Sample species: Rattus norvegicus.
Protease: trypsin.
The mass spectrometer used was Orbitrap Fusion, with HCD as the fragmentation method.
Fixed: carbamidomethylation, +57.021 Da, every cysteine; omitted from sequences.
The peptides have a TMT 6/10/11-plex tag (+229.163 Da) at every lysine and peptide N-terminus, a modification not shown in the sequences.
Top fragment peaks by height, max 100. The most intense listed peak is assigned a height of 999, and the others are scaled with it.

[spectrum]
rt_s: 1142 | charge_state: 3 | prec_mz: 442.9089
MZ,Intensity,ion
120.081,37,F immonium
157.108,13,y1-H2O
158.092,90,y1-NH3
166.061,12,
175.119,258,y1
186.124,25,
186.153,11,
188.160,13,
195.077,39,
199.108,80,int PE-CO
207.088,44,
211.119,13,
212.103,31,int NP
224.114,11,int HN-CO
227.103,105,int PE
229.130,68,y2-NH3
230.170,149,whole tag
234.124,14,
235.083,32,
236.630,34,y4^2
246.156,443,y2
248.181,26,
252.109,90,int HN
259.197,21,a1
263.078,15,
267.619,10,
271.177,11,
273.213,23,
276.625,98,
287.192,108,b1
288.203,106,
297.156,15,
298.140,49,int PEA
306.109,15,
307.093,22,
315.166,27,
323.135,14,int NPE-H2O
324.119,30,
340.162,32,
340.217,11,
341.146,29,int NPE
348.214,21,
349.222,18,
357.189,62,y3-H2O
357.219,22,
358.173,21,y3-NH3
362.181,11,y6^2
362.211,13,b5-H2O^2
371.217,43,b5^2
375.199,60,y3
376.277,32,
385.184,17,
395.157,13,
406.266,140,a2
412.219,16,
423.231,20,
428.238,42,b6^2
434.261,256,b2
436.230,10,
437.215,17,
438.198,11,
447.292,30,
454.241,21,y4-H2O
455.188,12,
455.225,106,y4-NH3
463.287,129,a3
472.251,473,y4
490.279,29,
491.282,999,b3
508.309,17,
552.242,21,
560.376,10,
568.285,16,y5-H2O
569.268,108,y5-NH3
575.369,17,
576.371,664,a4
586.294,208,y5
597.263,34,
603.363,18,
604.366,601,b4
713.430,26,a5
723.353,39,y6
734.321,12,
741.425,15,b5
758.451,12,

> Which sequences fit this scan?
- GFGLHNPEAR, probability 0.99

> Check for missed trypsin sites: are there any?
It has none.

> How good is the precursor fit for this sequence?
Expected m/z 442.9087; deviation +0.4 ppm.

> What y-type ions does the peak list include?
y1, y2, y3, y4, y5 and y6.